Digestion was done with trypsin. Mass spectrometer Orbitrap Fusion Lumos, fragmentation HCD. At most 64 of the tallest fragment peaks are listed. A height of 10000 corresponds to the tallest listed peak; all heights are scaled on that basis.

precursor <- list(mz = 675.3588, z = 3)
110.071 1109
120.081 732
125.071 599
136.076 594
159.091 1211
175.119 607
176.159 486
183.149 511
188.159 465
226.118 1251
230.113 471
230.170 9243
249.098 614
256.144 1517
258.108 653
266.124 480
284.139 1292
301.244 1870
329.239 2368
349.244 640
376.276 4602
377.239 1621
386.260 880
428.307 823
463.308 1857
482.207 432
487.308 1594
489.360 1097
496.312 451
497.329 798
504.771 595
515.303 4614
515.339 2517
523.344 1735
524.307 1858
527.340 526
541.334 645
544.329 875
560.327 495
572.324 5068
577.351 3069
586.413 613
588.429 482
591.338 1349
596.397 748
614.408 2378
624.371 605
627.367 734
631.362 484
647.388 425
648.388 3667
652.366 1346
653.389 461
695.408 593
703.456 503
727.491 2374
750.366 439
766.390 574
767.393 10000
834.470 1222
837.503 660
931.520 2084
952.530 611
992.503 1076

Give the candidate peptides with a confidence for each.
[TMT6plex]-FFQDPQTPWANSK[TMT6plex] 99%

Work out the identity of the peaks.
120.081 (immonium F), 159.091 (immonium W), 230.170 (intact tag), 349.244 (a1), 376.276 (y1), 377.239 (b1), 463.308 (y2), 496.312 (a2), 524.307 (b2), 560.327 (y3-NH3), 577.351 (y3), 624.371 (a3), 631.362 (y4-NH3), 648.388 (y4), 652.366 (b3), 750.366 (b4-NH3), 767.393 (b4), 834.470 (y5), 931.520 (y6), 992.503 (b6)